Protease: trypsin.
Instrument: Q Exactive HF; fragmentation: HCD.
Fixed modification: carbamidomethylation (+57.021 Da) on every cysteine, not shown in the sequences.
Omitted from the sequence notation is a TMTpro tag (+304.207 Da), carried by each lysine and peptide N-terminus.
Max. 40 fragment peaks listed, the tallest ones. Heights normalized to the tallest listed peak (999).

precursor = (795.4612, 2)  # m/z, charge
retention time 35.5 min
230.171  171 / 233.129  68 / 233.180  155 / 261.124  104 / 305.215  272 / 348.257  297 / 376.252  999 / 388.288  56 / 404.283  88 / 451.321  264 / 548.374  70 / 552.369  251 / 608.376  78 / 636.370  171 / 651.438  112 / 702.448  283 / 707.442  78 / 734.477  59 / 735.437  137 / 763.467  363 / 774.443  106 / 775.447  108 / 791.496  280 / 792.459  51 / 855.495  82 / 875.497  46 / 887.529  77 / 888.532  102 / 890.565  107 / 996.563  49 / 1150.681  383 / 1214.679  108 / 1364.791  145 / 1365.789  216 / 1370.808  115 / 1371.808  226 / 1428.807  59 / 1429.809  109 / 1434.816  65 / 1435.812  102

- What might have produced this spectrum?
    APYVGM[Oxidation]VTK (prob. 0.90)

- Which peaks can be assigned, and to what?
  233.129  PY-CO internal
261.124  PY internal
305.215  cleaved tag
348.257  a1
376.252  b1
451.321  y1
552.369  y2
608.376  a3
636.370  b3
651.438  y3
707.442  a4
734.477  y4-CH4SO
735.437  b4
763.467  parent-CH4SO++
774.443  b5-H2O
775.447  b5-H2O 13C
791.496  y5-CH4SO
792.459  b5
855.495  y5
875.497  b6-CH4SO
890.565  y6-CH4SO
1150.681  y8-CH4SO
1214.679  y8

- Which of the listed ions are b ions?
  b1, b3, b4 and b5.

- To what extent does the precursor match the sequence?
  Using the theoretical m/z of 795.4645, one obtains an error of -4.1 ppm.

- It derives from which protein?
  CCR4-NOT transcription complex subunit 2 (CNOT2, Q9NZN8), residues 256 to 264.